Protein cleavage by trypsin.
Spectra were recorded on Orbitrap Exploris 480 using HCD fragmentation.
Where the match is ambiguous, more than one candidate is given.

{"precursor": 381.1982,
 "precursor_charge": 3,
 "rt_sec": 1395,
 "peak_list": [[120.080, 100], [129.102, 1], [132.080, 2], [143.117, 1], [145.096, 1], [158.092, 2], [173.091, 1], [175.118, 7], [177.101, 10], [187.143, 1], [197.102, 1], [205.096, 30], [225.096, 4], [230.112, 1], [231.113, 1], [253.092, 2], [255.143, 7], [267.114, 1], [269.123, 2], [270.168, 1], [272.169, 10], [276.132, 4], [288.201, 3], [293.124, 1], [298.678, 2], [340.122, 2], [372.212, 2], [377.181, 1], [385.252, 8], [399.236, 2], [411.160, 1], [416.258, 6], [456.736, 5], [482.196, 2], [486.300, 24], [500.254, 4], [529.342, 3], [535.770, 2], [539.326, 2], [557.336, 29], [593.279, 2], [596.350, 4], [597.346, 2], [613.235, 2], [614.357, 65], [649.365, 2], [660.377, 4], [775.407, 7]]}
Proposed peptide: AASHDMLQLR
ID confidence: 90%
Formula: C47H80N16O15S; Calculated monoisotopic mass: 1140.5710 Da; Mass error: +1.6 ppm; Intensity explained: 13%; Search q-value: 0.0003; Measured neutral mass: 1140.573 Da; Stretches of unproven order: none
Peak identities: 158.092 (y1-NH3), 175.118 (y1), 230.112 (b3), 288.201 (y2), 399.236 (y3-NH3), 416.258 (y3), 456.736 (y7++), 482.196 (b5), 500.254 (y8++), 529.342 (y4), 535.770 (y9++), 613.235 (b6), 660.377 (y5), 775.407 (y6)
Likely also present: FGATLPR/2 at m/z 381.22, with 205.096 (b2), 272.169 (y2), 276.132 (b3), 377.181 (b4), 385.252 (y3), 486.300 (y4), 557.336 (y5), 614.357 (y6)